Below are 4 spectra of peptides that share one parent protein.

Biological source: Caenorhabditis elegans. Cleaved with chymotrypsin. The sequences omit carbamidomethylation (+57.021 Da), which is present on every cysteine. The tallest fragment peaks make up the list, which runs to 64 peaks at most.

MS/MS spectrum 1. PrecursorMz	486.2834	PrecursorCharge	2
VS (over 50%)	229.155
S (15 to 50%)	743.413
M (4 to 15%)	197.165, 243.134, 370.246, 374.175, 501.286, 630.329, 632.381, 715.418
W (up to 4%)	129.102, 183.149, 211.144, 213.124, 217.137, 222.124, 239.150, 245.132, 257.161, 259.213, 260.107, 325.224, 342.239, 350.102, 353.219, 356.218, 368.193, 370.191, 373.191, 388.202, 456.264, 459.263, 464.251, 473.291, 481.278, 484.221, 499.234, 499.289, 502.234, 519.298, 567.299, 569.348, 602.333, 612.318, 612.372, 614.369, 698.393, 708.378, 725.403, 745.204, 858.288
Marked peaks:
229.155: y_2 +PL
342.239: y_3 +L
257.161: b_2 +KQ
388.202: b_3 +M
501.286: b_4 +L
630.329: b_5 +E
743.413: b_6 +L
211.144: y_2-H2O
239.150: b_2-H2O
370.191: b_3-H2O
612.318: b_5-H2O
725.403: b_6-H2O
473.291: a_4
602.333: a_5
715.418: a_6
217.137: int(ML-CO)
243.134: int(LE)
245.132: int(ML)
260.107: int(QM)
356.218: int(LEL)
373.191: int(QML)
374.175: int(MLE)
502.234: int(QMLE)
Leading candidate: KQMLELPL
Match confidence: very strong
Next best: -

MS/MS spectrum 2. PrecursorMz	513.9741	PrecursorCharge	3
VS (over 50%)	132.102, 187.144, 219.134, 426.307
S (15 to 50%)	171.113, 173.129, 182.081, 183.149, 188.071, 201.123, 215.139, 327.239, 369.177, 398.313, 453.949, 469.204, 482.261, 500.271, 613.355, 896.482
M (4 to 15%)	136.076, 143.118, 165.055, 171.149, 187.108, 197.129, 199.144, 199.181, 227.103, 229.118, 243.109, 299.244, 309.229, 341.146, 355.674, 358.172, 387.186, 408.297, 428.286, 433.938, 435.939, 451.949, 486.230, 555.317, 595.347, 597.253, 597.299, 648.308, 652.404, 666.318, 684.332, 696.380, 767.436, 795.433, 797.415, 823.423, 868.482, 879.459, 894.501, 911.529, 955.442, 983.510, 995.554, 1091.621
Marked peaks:
132.102: y_1 +L
219.134: y_2 +S
327.239: b_3 +KVV
426.307: b_4 +V
652.404: b_6 +PE
894.501: b_8 +NQ
555.317: b_10^2 +KS
201.123: y_2-H2O
309.229: b_3-H2O
408.297: b_4-H2O
1091.621: b_10-H2O
299.244: a_3
398.313: a_4
341.146: int(PEN)
428.286: int(KSIV)
469.204: int(PENQ)
597.299: int(PENQK)
684.332: int(PENQKS)
Leading candidate: KVVVPENQKSIVSL
Match confidence: very strong
Next best: -

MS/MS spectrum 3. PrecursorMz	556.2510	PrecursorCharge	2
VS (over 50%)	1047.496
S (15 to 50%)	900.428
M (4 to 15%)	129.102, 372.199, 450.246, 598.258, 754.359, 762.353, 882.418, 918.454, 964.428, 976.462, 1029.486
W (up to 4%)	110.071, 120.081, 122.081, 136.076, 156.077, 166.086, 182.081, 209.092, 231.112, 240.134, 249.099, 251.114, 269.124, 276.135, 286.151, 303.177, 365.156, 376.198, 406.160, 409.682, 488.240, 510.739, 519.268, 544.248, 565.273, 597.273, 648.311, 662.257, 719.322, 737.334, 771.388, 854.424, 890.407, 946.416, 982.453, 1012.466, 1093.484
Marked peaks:
166.086: y_1 +F
450.246: y_3 +RQ
565.273: y_4 +D
982.453: y_7 +RNM(ox)
286.151: b_2 +ER
662.257: b_5 +NM(ox)D
409.682: b_6^2 +R
946.416: b_7 +Q
276.135: y_2-H2O
648.311: y_5-CH4SO
762.353: y_6-CH4SO
918.454: y_7-CH4SO
269.124: b_2-NH3
598.258: b_5-CH4SO
754.359: b_6-CH4SO
882.418: b_7-CH4SO
372.199: a_3
120.081: imm(F)
Leading candidate: ERNM(ox)DRQF
Match confidence: very strong
Next best: -

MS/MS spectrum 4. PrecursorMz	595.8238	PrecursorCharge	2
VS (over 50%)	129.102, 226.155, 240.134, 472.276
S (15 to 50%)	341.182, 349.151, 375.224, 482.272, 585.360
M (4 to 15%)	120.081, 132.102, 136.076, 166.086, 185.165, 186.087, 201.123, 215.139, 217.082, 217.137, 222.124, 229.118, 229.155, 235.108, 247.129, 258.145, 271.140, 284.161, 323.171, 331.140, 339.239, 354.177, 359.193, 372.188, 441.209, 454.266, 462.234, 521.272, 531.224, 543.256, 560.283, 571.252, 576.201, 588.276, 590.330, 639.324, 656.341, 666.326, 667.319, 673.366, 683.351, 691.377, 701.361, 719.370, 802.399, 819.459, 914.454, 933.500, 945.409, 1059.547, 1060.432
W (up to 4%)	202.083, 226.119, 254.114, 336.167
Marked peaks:
132.102: y_1 +L
247.129: y_2 +D
375.224: y_3 +K
472.276: y_4 +P
585.360: y_5 +L
819.459: y_7 +SF
933.500: y_8 +N
258.145: b_2 +EK
372.188: b_3 +N
719.370: b_6 +SFL
1059.547: b_9 +PKD
229.118: y_2-H2O
454.266: y_4-H2O
240.134: b_2-H2O
354.177: b_3-H2O
441.209: b_4-H2O
588.276: b_5-H2O
701.361: b_6-H2O
521.272: b_9-H2O^2
691.377: a_6
331.140: int(NSF-H2O)
339.239: int(LPK)
341.182: int(PKD)
349.151: int(NSF)
462.234: int(NSFL)
120.081: imm(F)
Leading candidate: EKNSFLPKDL
Match confidence: very strong
Next best: -

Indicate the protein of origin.
Vitellogenin-2 (vit-2, P05690).